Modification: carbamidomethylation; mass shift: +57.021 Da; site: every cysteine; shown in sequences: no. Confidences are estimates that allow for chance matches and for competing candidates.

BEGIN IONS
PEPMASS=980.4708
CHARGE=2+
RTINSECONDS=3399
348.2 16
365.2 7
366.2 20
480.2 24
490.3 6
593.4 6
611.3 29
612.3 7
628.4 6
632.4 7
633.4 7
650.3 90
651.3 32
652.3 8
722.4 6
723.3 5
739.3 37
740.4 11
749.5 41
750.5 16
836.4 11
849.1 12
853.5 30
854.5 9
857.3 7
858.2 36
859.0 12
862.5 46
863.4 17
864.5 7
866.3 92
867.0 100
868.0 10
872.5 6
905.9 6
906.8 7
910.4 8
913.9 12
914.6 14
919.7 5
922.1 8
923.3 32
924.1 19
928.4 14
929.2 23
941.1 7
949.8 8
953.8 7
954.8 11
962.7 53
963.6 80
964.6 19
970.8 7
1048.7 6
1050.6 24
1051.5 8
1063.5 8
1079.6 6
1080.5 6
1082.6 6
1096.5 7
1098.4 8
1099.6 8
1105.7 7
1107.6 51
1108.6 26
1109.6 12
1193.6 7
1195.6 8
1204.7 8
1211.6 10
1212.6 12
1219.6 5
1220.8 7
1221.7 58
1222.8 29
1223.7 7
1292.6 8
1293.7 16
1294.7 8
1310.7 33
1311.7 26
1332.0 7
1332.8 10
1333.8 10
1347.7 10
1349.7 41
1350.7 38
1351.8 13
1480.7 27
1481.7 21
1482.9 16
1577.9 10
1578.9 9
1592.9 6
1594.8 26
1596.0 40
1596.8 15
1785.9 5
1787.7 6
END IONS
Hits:
  DLHNMQNGSTLVCTLTR (prob. 0.99)
Mods: only the fixed ones
Calculated monoisotopic mass: 1958.9302 Da
Error: -1.6 ppm
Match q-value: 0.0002
Protein match: Methylcytosine dioxygenase TET2 (TET2, Q6N021)
Location: 1384-1400
Measured neutral mass: 1958.927 Da
Residues whose order the peaks leave open: T14-T16
Assigned peaks: 490.3 = y4, 650.3 = y5, 749.5 = y6, 862.5 = y7, 963.6 = y8, 1050.6 = y9, 1107.6 = y10, 1221.7 = y11, 1349.7 = y12, 1480.7 = y13, 1594.8 = y14, 866.3 = y15^2+, 923.3 = y16^2+, 366.2 = b3, 480.2 = b4, 611.3 = b5, 739.3 = b6, 853.5 = b7, 910.4 = b8, 1098.4 = b10, 1211.6 = b11, 1310.7 = b12, 1785.9 = b16, 632.4 = y5-18, 633.4 = y5-17, 1204.7 = y11-17, 348.2 = b3-18, 593.4 = b5-18, 722.4 = b6-17, 836.4 = b7-17, 1193.6 = b11-18, 1292.6 = b12-18, 1293.7 = b12-17, 612.3 = b5 13C, 651.3 = y5 13C, 740.4 = b6 13C, 750.5 = y6 13C, 854.5 = b7 13C, 863.4 = y7 13C, 964.6 = y8 13C, 1051.5 = y9 13C, 1108.6 = y10 13C, 1222.8 = y11 13C, 1294.7 = b12-17 13C, 1311.7 = b12 13C, 1350.7 = y12 13C, 1481.7 = y13 13C

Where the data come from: Proteolysis was carried out with trypsin. Tandem mass spectra were obtained on LTQ Orbitrap Elite by means of CID fragmentation. Fragment tolerance: 0.5 m/z.